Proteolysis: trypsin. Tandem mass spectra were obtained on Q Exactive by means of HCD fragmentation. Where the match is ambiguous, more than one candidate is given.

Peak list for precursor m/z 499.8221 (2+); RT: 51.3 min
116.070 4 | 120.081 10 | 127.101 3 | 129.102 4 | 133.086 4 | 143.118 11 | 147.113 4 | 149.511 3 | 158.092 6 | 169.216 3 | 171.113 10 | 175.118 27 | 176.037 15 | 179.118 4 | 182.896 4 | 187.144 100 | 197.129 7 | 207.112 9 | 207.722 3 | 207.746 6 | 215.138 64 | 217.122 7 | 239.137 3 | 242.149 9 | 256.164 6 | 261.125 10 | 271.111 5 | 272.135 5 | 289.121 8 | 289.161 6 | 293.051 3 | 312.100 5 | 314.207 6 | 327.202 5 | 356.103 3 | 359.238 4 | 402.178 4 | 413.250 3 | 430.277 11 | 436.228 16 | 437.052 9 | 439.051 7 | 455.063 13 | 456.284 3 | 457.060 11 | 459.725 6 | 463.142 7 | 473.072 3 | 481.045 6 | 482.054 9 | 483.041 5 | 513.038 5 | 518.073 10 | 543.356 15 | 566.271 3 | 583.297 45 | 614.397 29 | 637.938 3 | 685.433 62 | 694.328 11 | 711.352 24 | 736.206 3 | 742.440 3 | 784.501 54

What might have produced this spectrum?
  TLVAALAALR	99%

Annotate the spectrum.
143.118 -> internal VA-CO, 158.092 -> y1-NH3+, 171.113 -> internal VA, 175.118 -> y1+, 187.144 -> a2+, 197.129 -> b2-H2O+, 215.138 -> b2+, 242.149 -> internal VAA, 256.164 -> internal AAL, 314.207 -> b3+, 327.202 -> internal AALA, 359.238 -> y3+, 413.250 -> y4-NH3+, 430.277 -> y4+, 456.284 -> b5+, 543.356 -> y5+, 614.397 -> y6+, 685.433 -> y7+, 784.501 -> y8+

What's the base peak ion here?
Identity of m/z 187.144: a2+ - the first 2 residues (TL), charge 1+, minus CO.

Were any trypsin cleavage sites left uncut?
None present.

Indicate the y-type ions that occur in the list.
y1, y3, y4, y5, y6, y7 and y8.

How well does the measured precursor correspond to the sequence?
From the calculated m/z, 499.8215, an error of +1.2 ppm follows.